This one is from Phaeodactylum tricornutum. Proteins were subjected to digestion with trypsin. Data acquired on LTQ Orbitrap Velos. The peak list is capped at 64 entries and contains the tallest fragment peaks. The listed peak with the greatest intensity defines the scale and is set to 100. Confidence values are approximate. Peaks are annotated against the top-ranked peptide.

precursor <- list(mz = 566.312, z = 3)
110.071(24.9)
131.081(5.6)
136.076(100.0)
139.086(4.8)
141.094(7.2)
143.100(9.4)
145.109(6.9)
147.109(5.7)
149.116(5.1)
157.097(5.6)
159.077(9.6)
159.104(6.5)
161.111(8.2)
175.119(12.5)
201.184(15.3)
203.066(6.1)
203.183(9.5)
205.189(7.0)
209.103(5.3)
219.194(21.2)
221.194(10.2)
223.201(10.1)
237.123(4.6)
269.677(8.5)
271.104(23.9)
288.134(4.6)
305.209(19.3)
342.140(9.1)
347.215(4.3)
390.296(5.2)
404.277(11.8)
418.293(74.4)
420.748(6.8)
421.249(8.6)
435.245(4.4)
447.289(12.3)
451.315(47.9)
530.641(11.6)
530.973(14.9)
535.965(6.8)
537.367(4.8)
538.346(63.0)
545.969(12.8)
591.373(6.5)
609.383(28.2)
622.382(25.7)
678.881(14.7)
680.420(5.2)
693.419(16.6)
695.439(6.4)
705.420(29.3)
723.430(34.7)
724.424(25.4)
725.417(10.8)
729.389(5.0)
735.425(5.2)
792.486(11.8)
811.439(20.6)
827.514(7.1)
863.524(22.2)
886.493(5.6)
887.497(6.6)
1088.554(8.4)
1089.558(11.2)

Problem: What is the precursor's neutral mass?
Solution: Computed: 1695.914 Da. Method: (m/z − 1.00728) × 3.

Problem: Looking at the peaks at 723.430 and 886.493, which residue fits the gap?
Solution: A difference of 163.063 is observed; it matches tyrosine (Y), residue mass 163.063.

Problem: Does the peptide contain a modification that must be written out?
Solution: Yes; an iTRAQ 8-plex tag on the N-terminus and an iTRAQ 8-plex tag on K10.

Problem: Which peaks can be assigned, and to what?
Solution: [(451.315, "y1"), (538.346, "y2"), (269.677, "y2^2"), (609.383, "y3"), (811.439, "y5"), (418.293, "b1"), (622.382, "b3"), (723.430, "b4"), (886.493, "b5"), (1088.554, "b7"), (591.373, "y3-H2O"), (705.420, "b4-H2O"), (390.296, "a1"), (537.367, "a2"), (695.439, "a4"), (131.081, "GT-CO internal"), (159.077, "GT internal"), (203.066, "SD internal"), (136.076, "Imm-Y"), (305.209, "intact tag"), (1089.558, "b7 iso1")]

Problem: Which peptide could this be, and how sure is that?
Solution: (itraq8)-LFGTYSDASK(itraq8)
Probability: 0.90

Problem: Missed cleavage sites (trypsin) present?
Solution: No missed cleavages.

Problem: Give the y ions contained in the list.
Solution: y1, y2, y3 and y5.

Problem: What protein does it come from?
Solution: Long-chain acyl-CoA synthetase 3 (U5TRJ3), residues 102 to 111 (shared; other genes: 1).

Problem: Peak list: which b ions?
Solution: b1, b3, b4, b5 and b7.